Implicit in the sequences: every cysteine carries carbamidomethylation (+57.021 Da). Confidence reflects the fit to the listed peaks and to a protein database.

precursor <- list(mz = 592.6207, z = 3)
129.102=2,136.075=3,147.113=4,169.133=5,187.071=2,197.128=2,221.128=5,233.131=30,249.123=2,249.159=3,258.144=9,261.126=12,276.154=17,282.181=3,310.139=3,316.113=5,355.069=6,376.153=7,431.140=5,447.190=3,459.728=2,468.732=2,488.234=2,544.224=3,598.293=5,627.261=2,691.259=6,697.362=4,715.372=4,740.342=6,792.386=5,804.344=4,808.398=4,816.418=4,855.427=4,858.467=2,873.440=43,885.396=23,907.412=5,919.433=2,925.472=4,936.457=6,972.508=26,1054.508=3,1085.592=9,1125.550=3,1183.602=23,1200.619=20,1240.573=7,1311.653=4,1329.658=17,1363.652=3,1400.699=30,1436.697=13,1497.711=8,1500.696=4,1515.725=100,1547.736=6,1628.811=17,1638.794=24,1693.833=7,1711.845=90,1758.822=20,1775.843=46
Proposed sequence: M(ox)LDAEDIVGTARPDEK
Estimated probability: 0.99
Monoisotopic mass: 1774.8407 Da | Precursor error: -0.3 ppm | Cleavages seen: 13 of 15 | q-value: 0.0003 | Protein match: Alpha-actinin-1 (Actn1, Q7TPR4)
Labelled peaks:
y14: 1515.73
p: 1775.84
y8: 873.44
a2: 233.13
y13: 1400.70
y9: 972.51
y11-NH3: 1183.60
b8-H2O: 885.40
y11: 1200.62
y12: 1329.66
y15: 1628.81
y2: 276.15
b14-CH4SO: 1436.70
b2: 261.13
y2-H2O: 258.14
y10: 1085.59
y14-H2O: 1497.71
b3: 376.15
b6: 691.26
b7-CH4SO: 740.34
DAED internal: 431.14
DAE internal: 316.11
b7: 804.34
y6-H2O: 697.36
y7: 816.42
y8-H2O: 855.43
y1: 147.11
y12-H2O: 1311.65
b14: 1500.70
y6: 715.37
b4: 447.19
DA internal: 187.07
y1-H2O: 129.10
y4: 488.23
b2-CH4SO: 197.13
b6-CH4SO: 627.26

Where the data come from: The biological source of the sample is Mus musculus. The sample: material: CD4+ effector T cells; extract: Strep-Tactin affinity purification of PD-1 complexes. enzyme=trypsin. These spectra were measured on Orbitrap Fusion Lumos. These are deconvoluted peaks, so an ion of higher charge, the precursor included, can appear at its 1+ m/z.